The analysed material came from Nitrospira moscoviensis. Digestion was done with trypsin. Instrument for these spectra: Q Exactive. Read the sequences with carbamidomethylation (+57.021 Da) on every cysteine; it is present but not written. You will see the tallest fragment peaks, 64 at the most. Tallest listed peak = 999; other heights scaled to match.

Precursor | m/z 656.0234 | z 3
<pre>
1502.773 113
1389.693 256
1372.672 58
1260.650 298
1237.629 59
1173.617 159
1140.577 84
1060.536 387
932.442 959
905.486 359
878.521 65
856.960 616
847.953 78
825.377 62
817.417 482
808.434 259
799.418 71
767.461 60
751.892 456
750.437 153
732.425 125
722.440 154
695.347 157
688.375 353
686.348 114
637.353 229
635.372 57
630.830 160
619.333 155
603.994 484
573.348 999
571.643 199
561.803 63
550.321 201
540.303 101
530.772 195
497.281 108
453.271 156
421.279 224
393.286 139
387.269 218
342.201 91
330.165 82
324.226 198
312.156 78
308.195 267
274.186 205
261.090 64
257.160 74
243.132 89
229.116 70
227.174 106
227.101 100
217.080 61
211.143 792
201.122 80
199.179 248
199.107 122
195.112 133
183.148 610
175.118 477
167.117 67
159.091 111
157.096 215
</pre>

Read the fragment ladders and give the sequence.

The 3+ precursor ion, m/z 656.0234, has neutral mass 1965.048 Da.

The y-ion series, read from the C-terminus, with a start of 19.018 (water plus a proton):
y1 175.118: +156.100 = R
y2 274.186: +99.068 = V
y3 387.269: +113.083 = L/I
y4 573.348: +186.079 = W
y5 688.375: +115.027 = D
y6 817.417: +129.042 = E
y7 932.442: +115.025 = D
y8 1060.536: +128.094 = K
y9 1173.617: +113.081 = L/I
y10 1260.650: +87.033 = S
y11 1389.693: +129.043 = E
y12 1502.773: +113.080 = L/I
Intact peptide (MH+) less the final y ion: 463.28 = a gap of unknown composition

Result: (463.28 Da)LESLKDEDWLVR, incomplete where a mass is shown. L is written for L/I.

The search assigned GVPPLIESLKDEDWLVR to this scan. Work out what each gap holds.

Gap 463.28 -> GVPPL (463.279)
The peptide's calculated mass is 1965.057 Da.

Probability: 0.99
Assigned peaks: 175.118 -> y(1) | 274.186 -> y(2) | 387.269 -> y(3) | 573.348 -> y(4) | 688.375 -> y(5) | 817.417 -> y(6) | 932.442 -> y(7) | 1060.536 -> y(8) | 530.772 -> y(8)++ | 1173.617 -> y(9) | 1260.650 -> y(10) | 630.830 -> y(10)++ | 1389.693 -> y(11) | 695.347 -> y(11)++ | 1502.773 -> y(12) | 751.892 -> y(12)++ | 808.434 -> y(13)++ | 856.960 -> y(14)++ | 571.643 -> y(14)+++ | 905.486 -> y(15)++ | 603.994 -> y(15)+++ | 157.096 -> b(2) | 257.160 -> y(2)-NH3 | 1372.672 -> y(11)-NH3 | 686.348 -> y(11)-H2O++ | 847.953 -> y(14)-H2O++ | 167.117 -> int(PP-CO) | 183.148 -> int(PL-CO) | 195.112 -> int(PP) | 199.179 -> int(LI-CO) | 201.122 -> int(SL) | 211.143 -> int(PL) | 217.080 -> int(ES) | 227.174 -> int(LI) | 243.132 -> int(IE) | 308.195 -> int(PPL) | 312.156 -> int(IES-H2O) | 324.226 -> int(PLI) | 330.165 -> int(IES) | 421.279 -> int(PPLI) | 453.271 -> int(PLIE) | 540.303 -> int(PLIES) | 550.321 -> int(PPLIE) | 637.353 -> int(PPLIES) | 159.091 -> immonium W